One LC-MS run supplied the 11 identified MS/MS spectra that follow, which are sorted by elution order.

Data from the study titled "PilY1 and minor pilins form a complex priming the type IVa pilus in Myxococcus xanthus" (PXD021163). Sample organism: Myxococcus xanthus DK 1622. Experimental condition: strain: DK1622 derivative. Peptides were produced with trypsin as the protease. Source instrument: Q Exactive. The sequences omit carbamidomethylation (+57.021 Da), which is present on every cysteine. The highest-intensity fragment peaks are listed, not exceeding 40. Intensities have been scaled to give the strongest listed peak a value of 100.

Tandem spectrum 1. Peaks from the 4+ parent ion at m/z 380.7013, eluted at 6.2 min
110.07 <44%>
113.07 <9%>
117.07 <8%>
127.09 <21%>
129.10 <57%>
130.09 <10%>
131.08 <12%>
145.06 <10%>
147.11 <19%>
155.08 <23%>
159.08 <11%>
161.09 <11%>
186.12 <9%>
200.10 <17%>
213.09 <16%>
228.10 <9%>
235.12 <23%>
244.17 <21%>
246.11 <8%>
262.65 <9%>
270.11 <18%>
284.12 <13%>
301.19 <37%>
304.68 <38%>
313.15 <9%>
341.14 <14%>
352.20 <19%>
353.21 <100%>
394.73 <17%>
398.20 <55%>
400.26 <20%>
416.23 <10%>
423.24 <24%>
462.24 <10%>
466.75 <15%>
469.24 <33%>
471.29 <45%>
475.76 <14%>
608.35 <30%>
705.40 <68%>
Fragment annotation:
immonium H 110.07
int SG-28 117.07
int GP-28 127.09
y1-18 129.10
y1-17 130.09
int GT-28 131.08
int SG 145.06
y1 147.11
int GP 155.08
int GT 159.08
b2 186.12
int PD 213.09
int TSG-18 228.10
int PH 235.12
y2 244.17
int TSG 246.11
int GPD 270.11
int PDA 284.12
y3 301.19
y6(2+) 304.68
int GPDA 341.14
y7(2+) 353.21
y8-18(2+) 394.73
b4 398.20
y4 400.26
y9-18(2+) 423.24
int PHAVG 462.24
y10-18(2+) 466.75
b5 469.24
y5 471.29
y10(2+) 475.76
y6 608.35
y7 705.40
Match: KGPDATSGTPHAVGPK - 99%
Precursor neutral mass: 1518.776 Da

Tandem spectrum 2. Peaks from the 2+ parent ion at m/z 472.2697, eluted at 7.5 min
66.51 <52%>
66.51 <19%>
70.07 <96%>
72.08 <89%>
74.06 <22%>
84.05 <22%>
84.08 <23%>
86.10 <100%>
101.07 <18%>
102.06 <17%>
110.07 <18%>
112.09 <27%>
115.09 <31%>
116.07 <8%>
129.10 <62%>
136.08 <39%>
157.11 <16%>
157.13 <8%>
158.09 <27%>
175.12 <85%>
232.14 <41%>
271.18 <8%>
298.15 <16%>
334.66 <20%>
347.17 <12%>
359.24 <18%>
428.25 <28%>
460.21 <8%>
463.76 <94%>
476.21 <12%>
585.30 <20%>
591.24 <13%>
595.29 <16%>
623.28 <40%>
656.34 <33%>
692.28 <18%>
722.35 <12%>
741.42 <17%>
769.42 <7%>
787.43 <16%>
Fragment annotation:
immonium V 72.08
immonium E-18 84.05
immonium L/I 86.10
immonium E 102.06
immonium R-17 112.09
y1-18 157.11
y1-17 158.09
y1 175.12
y2-17 271.18
y3 359.24
parent-17(2+) 463.76
b5 585.30
b6 656.34
a7 741.42
b7 769.42
y7 787.43
Match: RVEAEAIR - 85%; else RALDEAIR - 10%
Precursor neutral mass: 942.525 Da
Probably mixed in: SRESYVTDEDGR, 3+, precursor 471.88. Ions: y2 232.14, y3 347.17, b4 460.21, y4 476.21, y5 591.24, b5 623.28, y6 692.28, b6 722.35

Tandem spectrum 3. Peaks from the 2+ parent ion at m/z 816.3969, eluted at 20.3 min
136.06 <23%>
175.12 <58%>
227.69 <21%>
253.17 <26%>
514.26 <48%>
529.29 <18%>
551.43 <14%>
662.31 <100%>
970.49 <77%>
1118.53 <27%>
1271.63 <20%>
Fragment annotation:
y1 175.12
b2-17 253.17
b4 514.26
y6 662.31
b8 970.49
y10 1118.53
b11 1271.63
Match: LREDIEVDATEGER - 90%
Precursor neutral mass: 1630.779 Da

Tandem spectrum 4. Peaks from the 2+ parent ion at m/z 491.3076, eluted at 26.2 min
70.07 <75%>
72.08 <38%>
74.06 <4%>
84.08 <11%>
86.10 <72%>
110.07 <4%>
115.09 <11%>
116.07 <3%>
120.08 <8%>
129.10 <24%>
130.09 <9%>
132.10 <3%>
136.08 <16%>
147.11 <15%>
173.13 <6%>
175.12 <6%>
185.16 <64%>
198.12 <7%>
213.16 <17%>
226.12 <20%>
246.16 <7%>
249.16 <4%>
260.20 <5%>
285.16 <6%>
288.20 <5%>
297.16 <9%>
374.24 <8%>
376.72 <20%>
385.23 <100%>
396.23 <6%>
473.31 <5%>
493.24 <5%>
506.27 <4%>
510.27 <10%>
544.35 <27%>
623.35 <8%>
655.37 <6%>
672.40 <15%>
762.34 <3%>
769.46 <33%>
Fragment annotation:
immonium P 70.07
immonium V 72.08
immonium K-17 84.08
immonium L/I 86.10
y1-18 129.10
y1-17 130.09
y1 147.11
a2 185.16
int PQ-28 198.12
b2 213.16
int PQ 226.12
y2 260.20
int AVN 285.16
int PQA 297.16
y3 374.24
y7-17(2+) 376.72
y7(2+) 385.23
int VPQA 396.23
y4 473.31
int PQAVN 510.27
y5 544.35
int PQAVNI 623.35
y6-17 655.37
y6 672.40
y7 769.46
Match: LVPQAVNIK - 99%
Precursor neutral mass: 980.601 Da

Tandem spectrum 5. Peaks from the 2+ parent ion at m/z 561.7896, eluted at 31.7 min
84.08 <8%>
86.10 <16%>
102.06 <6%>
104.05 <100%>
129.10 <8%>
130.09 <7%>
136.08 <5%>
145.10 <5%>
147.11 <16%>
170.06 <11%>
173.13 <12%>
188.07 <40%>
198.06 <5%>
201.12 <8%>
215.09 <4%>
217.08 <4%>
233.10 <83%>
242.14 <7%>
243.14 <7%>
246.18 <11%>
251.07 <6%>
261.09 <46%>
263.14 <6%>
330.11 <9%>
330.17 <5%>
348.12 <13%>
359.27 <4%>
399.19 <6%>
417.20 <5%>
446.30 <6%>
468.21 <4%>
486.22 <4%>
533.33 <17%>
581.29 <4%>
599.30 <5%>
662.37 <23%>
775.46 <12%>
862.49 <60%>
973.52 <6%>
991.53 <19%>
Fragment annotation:
immonium K-17 84.08
immonium L/I 86.10
immonium E 102.06
immonium M 104.05
y1-18 129.10
y1-17 130.09
y1 147.11
int SL-28 173.13
int SL 201.12
int ES 217.08
a2 233.10
y2 246.18
b2 261.09
b3-18 330.11
int ESL 330.17
b3 348.12
y3 359.27
int SLES 417.20
y4 446.30
y5 533.33
y6 662.37
y7 775.46
y8 862.49
y9-18 973.52
y9 991.53
Match: MESLESSLVK - 99%
Precursor neutral mass: 1121.565 Da

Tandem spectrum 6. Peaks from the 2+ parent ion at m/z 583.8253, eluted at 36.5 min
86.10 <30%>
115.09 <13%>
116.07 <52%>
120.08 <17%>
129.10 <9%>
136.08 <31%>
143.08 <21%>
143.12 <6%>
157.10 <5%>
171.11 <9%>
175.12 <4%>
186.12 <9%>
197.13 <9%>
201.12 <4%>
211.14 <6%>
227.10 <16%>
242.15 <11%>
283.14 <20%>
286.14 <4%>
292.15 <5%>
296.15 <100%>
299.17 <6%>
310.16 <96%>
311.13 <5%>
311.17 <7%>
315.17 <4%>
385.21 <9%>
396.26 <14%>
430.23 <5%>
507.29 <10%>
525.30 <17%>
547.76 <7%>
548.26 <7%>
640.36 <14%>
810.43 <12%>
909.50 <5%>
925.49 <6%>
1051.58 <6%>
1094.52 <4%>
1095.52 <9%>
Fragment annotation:
immonium L/I 86.10
a2 115.09
y1 116.07
b2 143.08
y2-18 227.10
b3 242.15
int GLD 286.14
b4 299.17
int GKE 315.17
int VGLD 385.21
int PLGK 396.26
y4 430.23
y5-18 525.30
y6 640.36
y9 925.49
b11 1051.58
Match: AAVGLDPLGKEP - 99%
Precursor neutral mass: 1165.636 Da

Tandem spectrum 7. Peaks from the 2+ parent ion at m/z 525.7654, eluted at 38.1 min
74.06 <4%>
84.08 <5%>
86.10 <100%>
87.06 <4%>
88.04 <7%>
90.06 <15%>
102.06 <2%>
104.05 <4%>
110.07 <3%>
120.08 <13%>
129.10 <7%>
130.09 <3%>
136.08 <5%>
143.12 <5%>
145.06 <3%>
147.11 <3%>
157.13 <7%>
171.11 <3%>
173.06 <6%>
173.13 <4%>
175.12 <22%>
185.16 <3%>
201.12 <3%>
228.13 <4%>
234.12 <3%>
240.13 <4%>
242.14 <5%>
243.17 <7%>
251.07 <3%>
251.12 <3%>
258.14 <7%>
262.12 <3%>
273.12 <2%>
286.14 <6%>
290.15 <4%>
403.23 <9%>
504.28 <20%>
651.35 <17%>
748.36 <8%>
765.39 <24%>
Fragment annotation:
immonium T 74.06
immonium L/I 86.10
immonium N 87.06
a1 88.04
immonium F 120.08
int GL-28 143.12
a2 145.06
int GL 171.11
b2 173.06
y1 175.12
int LN 228.13
int NF-28 234.12
a3 258.14
int NF 262.12
y2-17 273.12
b3 286.14
y2 290.15
y3 403.23
y4 504.28
y5 651.35
y6-17 748.36
y6 765.39
Match: DGLNFTIDR - 99%
Precursor neutral mass: 1049.516 Da

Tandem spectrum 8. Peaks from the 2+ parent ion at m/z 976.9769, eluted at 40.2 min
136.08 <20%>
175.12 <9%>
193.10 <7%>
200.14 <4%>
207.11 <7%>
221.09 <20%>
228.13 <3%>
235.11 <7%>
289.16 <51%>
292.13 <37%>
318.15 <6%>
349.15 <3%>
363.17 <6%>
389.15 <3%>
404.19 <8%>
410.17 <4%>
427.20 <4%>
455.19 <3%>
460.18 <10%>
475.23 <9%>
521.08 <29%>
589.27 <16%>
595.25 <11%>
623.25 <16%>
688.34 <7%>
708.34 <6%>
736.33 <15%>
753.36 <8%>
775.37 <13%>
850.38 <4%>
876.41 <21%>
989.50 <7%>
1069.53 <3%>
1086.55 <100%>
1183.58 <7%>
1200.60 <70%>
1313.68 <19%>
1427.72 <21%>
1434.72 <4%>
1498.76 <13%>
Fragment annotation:
immonium Y 136.08
y1 175.12
a2 193.10
int NI-28 200.14
int YA-28 207.11
b2 221.09
int NI 228.13
int YA 235.11
y2 289.16
b3 292.13
int YAN 349.15
y3 404.19
a4 427.20
b4 455.19
y4 475.23
y5 589.27
b6-17 623.25
y6 688.34
b7-17 736.33
b7 753.36
y7 775.37
b8-17 850.38
y8 876.41
y9 989.50
y10-17 1069.53
y10 1086.55
y11-17 1183.58
y11 1200.60
y12 1313.68
y13 1427.72
y14 1498.76
Match: GYAYANINPITSVNADNR - 99%
Precursor neutral mass: 1951.939 Da

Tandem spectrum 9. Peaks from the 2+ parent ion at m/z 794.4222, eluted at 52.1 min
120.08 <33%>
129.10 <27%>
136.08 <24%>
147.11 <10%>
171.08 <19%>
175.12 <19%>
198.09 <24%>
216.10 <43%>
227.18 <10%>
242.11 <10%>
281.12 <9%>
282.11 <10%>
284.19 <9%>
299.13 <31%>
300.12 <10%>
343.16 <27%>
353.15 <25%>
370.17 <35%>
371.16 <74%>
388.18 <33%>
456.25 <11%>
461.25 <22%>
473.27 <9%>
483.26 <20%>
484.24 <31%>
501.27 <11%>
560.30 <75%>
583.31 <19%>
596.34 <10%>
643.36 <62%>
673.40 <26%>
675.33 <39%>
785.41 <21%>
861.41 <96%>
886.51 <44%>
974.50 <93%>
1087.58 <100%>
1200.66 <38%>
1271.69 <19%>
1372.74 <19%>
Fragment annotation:
y1-18 129.10
y1 147.11
b2-18 198.09
b2 216.10
int IL 227.18
b3-18 299.13
b3-17 300.12
b4-18 370.17
b4-17 371.16
b4 388.18
a5 473.27
b5-18 483.26
b5-17 484.24
b5 501.27
y5 560.30
b6-18 596.34
y6 675.33
y7 861.41
y8 974.50
y9 1087.58
y10 1200.66
y11 1271.69
y12 1372.74
Match: QSTAILLWDGNELK - 99%
Precursor neutral mass: 1586.830 Da

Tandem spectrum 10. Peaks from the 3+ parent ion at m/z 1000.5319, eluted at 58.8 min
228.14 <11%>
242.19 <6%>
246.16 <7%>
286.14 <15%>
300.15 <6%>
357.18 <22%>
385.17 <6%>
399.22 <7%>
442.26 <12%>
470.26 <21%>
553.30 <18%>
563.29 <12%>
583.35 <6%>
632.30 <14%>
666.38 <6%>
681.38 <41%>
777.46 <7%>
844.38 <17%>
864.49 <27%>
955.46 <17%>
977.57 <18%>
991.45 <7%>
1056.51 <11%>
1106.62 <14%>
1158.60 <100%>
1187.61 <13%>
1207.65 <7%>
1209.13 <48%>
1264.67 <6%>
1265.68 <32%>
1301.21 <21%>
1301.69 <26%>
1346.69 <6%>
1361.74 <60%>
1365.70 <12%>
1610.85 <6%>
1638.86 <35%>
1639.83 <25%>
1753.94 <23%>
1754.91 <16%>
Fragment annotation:
a3 242.19
int GVE 286.14
int VEA 300.15
int GVEA 357.18
int PGTE 385.17
b4 399.22
a5 442.26
b5 470.26
int PPRPD 563.29
b6 583.35
b7-18 666.38
y12(2+) 681.38
y6 777.46
y7 864.49
y8 977.57
y9 1106.62
y21(2+) 1158.60
y10 1207.65
y22(2+) 1209.13
y11 1264.67
y23(2+) 1265.68
y24(2+) 1301.21
y12 1361.74
y25(2+) 1365.70
a16 1610.85
b16 1638.86
y16 1753.94
Match: IGVEALTPPRPDGTYAPGTEISFQLTLR - 90%
Precursor neutral mass: 2998.574 Da

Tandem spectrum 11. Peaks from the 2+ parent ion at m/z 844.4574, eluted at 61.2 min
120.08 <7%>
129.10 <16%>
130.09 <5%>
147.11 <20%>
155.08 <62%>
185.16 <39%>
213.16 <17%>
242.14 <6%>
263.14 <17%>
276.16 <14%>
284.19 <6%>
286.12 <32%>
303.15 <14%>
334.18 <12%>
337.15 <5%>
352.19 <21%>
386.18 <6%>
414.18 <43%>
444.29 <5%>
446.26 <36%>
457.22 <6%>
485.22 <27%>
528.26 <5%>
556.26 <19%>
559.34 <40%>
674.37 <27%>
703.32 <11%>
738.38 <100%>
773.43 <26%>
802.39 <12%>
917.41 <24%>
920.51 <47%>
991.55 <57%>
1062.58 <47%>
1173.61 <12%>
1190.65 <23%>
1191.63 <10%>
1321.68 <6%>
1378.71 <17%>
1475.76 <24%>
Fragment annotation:
immonium F 120.08
y1-18 129.10
y1-17 130.09
y1 147.11
int PG 155.08
a2 185.16
b2 213.16
y2 276.16
int PGM 286.12
int PGMQ 414.18
y4 446.26
int PGMQA 485.22
int PGMQAA 556.26
y5 559.34
y6 674.37
y14(2+) 738.38
y7 773.43
y8 920.51
y9 991.55
y10 1062.58
y11-17 1173.61
y11 1190.65
y12 1321.68
y13 1378.71
y14 1475.76
Match: VLPGMQAAFVDIGLEK - 99%
Precursor neutral mass: 1686.900 Da